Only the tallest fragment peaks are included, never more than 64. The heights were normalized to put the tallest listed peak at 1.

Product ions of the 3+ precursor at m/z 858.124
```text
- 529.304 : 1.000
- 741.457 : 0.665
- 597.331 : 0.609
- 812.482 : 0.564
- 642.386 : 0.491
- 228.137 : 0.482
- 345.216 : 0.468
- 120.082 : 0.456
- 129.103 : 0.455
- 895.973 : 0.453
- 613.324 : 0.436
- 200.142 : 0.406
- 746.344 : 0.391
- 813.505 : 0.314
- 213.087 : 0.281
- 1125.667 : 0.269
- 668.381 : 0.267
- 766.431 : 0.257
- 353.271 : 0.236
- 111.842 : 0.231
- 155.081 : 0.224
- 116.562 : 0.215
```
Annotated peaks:
120.082 imm F
129.103 y1-18
155.081 internal PG
200.142 a2
213.087 internal PD
228.137 b2
529.304 y5
613.324 b6
642.386 y6
741.457 y7
812.482 y8
Possible identities:
* NITVNAVAPGFVETDMTAVLPDAVK - 0.90
Modified residues: none
Monoisotopic mass: 2571.3254 Da
Share of listed intensity explained: 60%
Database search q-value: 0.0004
From protein: 3-oxoacyl-[acyl-carrier-protein] reductase (fabG, A0A4P6HGW4)
Neutral mass: 2571.350 Da
Residues the ladder does not order: N1-I2, T3-A6, V7-T17, P21-K25

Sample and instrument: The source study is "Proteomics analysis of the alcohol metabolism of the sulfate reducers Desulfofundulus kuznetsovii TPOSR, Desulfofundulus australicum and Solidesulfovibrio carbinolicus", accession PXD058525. Recorded for this sample: material: cells; genotype: wild type; treatment: electron donor: ethanol; dose: 20 mM; medium: sulfate basal medium with cobalt and vitamin B12; time: mid-exponential phase. Protease for the digest: trypsin. Spectra were recorded on Orbitrap Exploris 480 using HCD fragmentation.